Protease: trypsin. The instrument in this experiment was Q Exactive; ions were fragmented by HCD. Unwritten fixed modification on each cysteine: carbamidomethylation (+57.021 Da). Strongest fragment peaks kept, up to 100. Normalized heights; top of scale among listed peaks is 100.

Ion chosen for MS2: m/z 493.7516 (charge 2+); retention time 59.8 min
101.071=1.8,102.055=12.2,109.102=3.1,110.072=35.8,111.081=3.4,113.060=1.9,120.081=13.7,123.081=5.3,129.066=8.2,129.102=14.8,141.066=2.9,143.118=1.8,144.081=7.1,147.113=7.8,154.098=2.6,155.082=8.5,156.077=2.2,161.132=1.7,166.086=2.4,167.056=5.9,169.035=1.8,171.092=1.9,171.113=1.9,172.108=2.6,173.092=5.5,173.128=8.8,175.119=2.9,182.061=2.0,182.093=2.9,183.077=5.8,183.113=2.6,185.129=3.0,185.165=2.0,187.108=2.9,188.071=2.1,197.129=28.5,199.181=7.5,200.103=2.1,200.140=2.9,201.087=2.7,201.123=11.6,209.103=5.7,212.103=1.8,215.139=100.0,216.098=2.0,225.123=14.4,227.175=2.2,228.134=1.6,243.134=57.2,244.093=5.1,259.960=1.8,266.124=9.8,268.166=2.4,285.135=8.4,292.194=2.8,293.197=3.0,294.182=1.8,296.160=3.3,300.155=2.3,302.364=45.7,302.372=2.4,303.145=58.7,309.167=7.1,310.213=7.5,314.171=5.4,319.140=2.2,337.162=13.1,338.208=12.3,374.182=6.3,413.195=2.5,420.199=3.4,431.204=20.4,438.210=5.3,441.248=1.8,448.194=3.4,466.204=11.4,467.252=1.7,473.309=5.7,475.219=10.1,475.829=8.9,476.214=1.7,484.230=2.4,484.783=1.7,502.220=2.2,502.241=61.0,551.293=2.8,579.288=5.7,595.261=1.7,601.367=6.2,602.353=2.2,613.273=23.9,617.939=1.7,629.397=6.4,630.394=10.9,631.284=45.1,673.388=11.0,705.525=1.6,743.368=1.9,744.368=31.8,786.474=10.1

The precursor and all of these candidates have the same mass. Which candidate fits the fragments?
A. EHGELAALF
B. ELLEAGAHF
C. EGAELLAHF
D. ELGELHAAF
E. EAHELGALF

B - ELLEAGAHF.

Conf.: confident, 99%
Ions assigned: {"101.07": "int AG-28", "102.06": "a1", "110.07": "Imm-H", "120.08": "Imm-F", "129.07": "int AG", "166.09": "y1", "173.09": "int EA-28", "183.08": "int EA-18", "199.18": "int LL-28", "200.10": "int AGA", "201.09": "int EA", "209.10": "int AH", "215.14": "a2", "225.12": "b2-18", "227.18": "int LL", "243.13": "b2", "266.12": "int GAH", "285.14": "y2-18", "296.16": "int LEA-18", "303.15": "y2", "314.17": "int LEA", "337.16": "int AGAH", "338.21": "b3-18", "374.18": "y3", "413.20": "y4-18", "431.20": "y4", "467.25": "b4-18", "502.24": "y5", "613.27": "y6-18", "631.28": "y6", "744.37": "y7"}